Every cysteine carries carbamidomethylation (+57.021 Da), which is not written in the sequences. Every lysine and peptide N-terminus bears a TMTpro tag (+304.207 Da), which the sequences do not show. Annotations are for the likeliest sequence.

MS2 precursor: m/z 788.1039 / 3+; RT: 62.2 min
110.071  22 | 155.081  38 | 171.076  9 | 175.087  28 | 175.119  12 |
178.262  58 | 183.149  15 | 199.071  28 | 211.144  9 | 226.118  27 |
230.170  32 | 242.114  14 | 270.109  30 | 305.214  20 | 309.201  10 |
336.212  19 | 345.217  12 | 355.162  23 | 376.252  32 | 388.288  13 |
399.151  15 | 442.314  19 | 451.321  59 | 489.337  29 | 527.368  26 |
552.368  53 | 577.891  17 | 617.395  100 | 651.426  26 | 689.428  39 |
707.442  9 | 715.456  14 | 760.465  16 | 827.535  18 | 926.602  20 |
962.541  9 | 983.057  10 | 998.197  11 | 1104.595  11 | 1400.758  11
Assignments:
617.395  b3
451.321  y1
552.368  y2
689.428  y3
376.252  b1
489.337  b2
226.118  int(QP)
110.071  imm H
305.214  cleaved tag
926.602  b6
336.212  y3-18^2
827.535  b5
760.465  y4
183.149  int(PI-28)
345.217  y3^2
1400.758  b10
962.541  y5
211.144  int(PI)
First choice: ALQPIVSEEEW[Oxidation]AHTK 0.90
Modifications: oxidation on W11
Calculated monoisotopic mass: 2361.2826 Da
Precursor mass error: +3.1 ppm
Intensity explained: 53%
Cleavages seen: 10 of 14
Precursor neutral mass: 2361.290 Da
Stretches of unproven order: P4-I5, S7-E10

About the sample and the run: Taxon: Mus musculus. Sample details: material: heart. The protease here was trypsin. Instrument used: Orbitrap Fusion Lumos. Fragmentation used: HCD.